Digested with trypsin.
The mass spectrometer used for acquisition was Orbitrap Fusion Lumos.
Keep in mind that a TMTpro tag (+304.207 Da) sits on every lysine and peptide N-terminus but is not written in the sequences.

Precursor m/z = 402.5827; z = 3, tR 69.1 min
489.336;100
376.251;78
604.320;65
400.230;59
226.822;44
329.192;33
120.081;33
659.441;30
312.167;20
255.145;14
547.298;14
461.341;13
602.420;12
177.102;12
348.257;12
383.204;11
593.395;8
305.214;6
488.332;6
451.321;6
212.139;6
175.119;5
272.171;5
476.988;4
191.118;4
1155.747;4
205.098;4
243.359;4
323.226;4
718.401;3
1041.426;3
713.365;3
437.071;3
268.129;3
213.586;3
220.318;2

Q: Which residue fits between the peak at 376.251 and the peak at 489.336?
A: With a residue mass of 113.084, leucine or isoleucine (L/I) matches the gap of 113.085.

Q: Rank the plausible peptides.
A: ALIGFAGPR [99%]

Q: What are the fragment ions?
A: 120.081 is imm. F | 175.119 is y_1 | 177.102 is internal-GF-28 | 205.098 is internal-GF | 255.145 is y_2-17 | 272.171 is y_2 | 305.214 is whole tag | 312.167 is y_3-17 | 329.192 is y_3 | 348.257 is a_1 | 376.251 is b_1 | 383.204 is y_4-17 | 400.230 is y_4 | 461.341 is a_2 | 489.336 is b_2 | 547.298 is y_5 | 602.420 is b_3 | 604.320 is y_6 | 659.441 is b_4

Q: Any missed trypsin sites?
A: Missed sites: 0.

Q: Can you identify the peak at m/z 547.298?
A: The peak at m/z 547.298 comes from y_5, that is, the last 5 residues (FAGPR), charge 1+.

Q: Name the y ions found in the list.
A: y1, y2, y3, y4, y5 and y6.